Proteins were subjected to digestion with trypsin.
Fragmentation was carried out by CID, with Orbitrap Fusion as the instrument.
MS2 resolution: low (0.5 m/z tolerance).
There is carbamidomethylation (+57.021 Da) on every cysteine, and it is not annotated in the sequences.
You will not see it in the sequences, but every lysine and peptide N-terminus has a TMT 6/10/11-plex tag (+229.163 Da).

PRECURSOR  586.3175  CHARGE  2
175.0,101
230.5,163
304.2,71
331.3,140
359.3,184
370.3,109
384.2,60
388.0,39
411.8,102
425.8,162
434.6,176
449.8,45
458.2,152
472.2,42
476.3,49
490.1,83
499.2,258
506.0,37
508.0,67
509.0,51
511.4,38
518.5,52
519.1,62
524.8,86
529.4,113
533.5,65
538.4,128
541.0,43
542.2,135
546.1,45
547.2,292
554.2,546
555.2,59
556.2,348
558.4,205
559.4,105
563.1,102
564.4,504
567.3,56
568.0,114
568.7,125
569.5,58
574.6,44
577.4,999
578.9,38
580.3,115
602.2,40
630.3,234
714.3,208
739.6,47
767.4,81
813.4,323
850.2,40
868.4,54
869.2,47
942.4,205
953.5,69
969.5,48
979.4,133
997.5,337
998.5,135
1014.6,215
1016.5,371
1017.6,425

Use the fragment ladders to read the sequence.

A neutral mass of 1170.620 Da follows from the precursor at m/z 586.3175 with charge 2+.

The y series goes from the C-terminus, and its starting value is water plus a proton (19.018):
y1 175.0: +156.0 = R
y2 304.2: +129.2 = E
y4 542.2: +238.0 = a gap consistent with H + T
y6 714.3: +172.1 = a gap consistent with A + T, or D + G
y7 813.4: +99.1 = V
Delta (MH+ - last y): 358.2 = E with the terminal +229.16

b ions, from the N-terminus, starting at a proton (1.007):
b1 359.3: +358.3 = E with the terminal +229.16
b2 458.2: +98.9 = V
b4 630.3: +172.1 = a gap consistent with A + T, or D + G
b5 767.4: +137.1 = H
b6 868.4: +101.0 = T
b7 997.5: +129.1 = E
How far from the last b ion to MH+ minus water? 156.1 = R

These steps get as far as EV<172.1>HTER, leaving the gaps open.

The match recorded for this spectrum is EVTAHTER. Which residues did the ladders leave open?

172.1 = TA (calculated 172.085)
Calculated mass 1170.620 Da; observed 1170.620 Da.

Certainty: 99%
Labelled peaks: 175.0 (y1), 304.2 (y2), 542.2 (y4), 714.3 (y6), 813.4 (y7), 359.3 (b1), 458.2 (b2), 630.3 (b4), 767.4 (b5), 868.4 (b6), 997.5 (b7), 499.2 (b7++), 388.0 (y3-NH3), 969.5 (a7), 577.4 (precursor-H2O++), 998.5 (b7 13C)